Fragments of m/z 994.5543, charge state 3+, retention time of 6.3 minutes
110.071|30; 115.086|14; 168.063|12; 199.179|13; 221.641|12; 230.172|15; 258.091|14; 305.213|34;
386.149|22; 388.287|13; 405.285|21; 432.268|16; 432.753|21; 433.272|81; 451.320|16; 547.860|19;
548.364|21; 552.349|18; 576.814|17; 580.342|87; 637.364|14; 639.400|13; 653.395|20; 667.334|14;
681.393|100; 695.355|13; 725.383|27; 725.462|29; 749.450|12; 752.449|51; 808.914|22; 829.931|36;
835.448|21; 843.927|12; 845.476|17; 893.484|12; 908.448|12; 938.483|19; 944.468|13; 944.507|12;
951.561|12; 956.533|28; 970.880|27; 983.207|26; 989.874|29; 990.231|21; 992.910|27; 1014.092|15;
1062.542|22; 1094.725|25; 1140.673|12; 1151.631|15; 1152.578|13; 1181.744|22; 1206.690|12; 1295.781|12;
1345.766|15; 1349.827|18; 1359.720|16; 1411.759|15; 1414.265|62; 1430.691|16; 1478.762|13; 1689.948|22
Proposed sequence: [TMTpro]-QFTPC[Carbamidomethyl]QLLADHANSPNK[TMTpro]K[TMTpro]
Est. probability: 0.99
Elemental formula: C113[13C]21H216N30[15N]6O37S; Theoretical neutral mass: 2980.6374 Da; Error: +1.2 ppm; Intensity explained: 50%; Cleavages seen: 10 of 17; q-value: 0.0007; From protein: Trifunctional enzyme subunit alpha, mitochondrial (HADHA, P40939); Species: Homo sapiens; Precursor neutral mass: 2980.641 Da
What each peak is: 451.320 y1, 1094.725 y4, 547.860 y4++, 1181.744 y5, 1295.781 y6, 752.449 y8++, 1689.948 y10, 845.476 y10++, 433.272 b1, 580.342 b2, 681.393 b3, 938.483 b5, 1478.762 b10, 843.927 b12++, 944.468 b14++, 639.400 y6-H2O++, 1349.827 y7-NH3, 1014.092 y13-NH3++, 405.285 a1, 552.349 a2, 653.395 a3, 258.091 PC[Carbamidomethyl] internal, 386.149 PC[Carbamidomethyl]Q internal, 110.071 immonium H, 305.213 whole tag, 548.364 y4++ iso1

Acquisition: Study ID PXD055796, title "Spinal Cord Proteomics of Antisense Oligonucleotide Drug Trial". Sample organism: Homo sapiens. Sample conditions: run type: fraction series; material: spinal cord tissue; extract: high-pH reversed-phase peptide fraction; fraction: 23. Digest: trypsin. Acquisition details: instrument Orbitrap Astral, fragmentation HCD.